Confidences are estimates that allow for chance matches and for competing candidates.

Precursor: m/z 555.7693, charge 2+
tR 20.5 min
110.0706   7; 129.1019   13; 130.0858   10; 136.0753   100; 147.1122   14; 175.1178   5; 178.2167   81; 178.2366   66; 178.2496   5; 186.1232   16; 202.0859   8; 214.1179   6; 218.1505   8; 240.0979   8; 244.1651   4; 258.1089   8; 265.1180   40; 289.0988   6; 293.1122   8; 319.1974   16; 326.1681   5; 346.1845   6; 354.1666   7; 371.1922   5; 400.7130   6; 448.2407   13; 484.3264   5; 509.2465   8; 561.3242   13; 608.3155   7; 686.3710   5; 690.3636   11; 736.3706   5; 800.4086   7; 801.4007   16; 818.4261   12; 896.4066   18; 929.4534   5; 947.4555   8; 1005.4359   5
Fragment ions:
m/z 147.11: y1
m/z 218.15: y2
m/z 319.20: y3
m/z 448.24: y4
m/z 561.32: y5
m/z 690.36: y6
m/z 818.43: y7
m/z 947.46: y8
m/z 293.11: b2
m/z 129.10: y1-H2O
m/z 130.09: y1-NH3
m/z 800.41: y7-H2O
m/z 801.40: y7-NH3
m/z 400.71: y7-H2O++
m/z 929.45: y8-H2O
m/z 265.12: a2
m/z 240.10: EQ-H2O internal
m/z 258.11: EQ internal
m/z 371.19: QEL internal
m/z 136.08: imm(Y)
Possible sequences:
1) YEQELETAK (confidence 99%)
Mods: none
Molecular formula: C48H75N11O19
Share of listed intensity explained: 54%
Backbone bonds with an ion: 8 of 8
Order taken from the database: none

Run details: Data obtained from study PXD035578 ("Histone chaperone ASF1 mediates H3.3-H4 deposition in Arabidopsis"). The sample was prepared from Arabidopsis thaliana. enzyme=trypsin. For these spectra the fragmentation method was HCD.